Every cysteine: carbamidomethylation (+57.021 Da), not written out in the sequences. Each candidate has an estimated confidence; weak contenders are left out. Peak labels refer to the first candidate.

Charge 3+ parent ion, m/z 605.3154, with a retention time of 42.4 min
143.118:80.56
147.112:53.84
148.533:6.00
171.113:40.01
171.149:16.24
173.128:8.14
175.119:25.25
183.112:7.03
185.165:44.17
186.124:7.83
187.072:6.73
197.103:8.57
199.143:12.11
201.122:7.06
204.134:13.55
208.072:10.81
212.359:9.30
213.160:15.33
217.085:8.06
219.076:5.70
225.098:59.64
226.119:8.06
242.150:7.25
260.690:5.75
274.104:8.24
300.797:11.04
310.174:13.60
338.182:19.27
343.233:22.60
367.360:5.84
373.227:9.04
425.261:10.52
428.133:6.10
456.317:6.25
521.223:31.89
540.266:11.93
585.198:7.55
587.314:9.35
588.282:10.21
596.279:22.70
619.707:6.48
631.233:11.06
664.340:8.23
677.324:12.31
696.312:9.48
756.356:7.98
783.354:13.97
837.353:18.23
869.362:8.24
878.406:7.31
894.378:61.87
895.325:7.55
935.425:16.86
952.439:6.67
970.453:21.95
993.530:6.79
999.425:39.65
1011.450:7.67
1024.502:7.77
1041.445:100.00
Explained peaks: 147.112: y1 | 343.233: y3 | 456.317: y4 | 225.098: b2 | 338.182: b3 | 596.279: b6 | 935.425: b9 | 197.103: a2
Best hit: SHLSGNPQNQGHTLPVK
How sure: very strong, 99%
Alternative assignments: none close
PTMs: none; Elemental formula: C77H124N26O25; Calculated monoisotopic mass: 1812.9231 Da; Precursor error: +0.7 ppm; Explained intensity: 20%; Source protein: Mitochondrial ribonuclease P catalytic subunit (Prorp, B5DF07); Observed mass: 1812.924 Da; Order not fixed by the main ion series: S1-H2, S4-N6, P7-N9, Q10-T13, P15-V16
Further peaks fit a co-eluting peptide: AVFGCHETYK, charge 2, m/z 606.28; its peaks: 171.113: b2 | 310.174: y2 | 540.266: y4 | 677.324: y5 | 837.353: y6 | 894.378: y7 | 1041.445: y8

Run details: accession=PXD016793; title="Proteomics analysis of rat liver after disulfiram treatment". The sample under study is from Rattus norvegicus. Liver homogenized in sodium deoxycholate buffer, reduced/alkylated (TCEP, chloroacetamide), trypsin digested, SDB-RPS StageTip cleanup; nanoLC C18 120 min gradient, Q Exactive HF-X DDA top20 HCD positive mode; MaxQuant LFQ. Experimental condition: strain: Sprague-Dawley; material: liver; treatment: disulfiram; dose: 100 mg/kg body weight; medium: standard diet; time: 12 weeks. Proteins were proteolysed with trypsin. MS2 fragmentation method: HCD.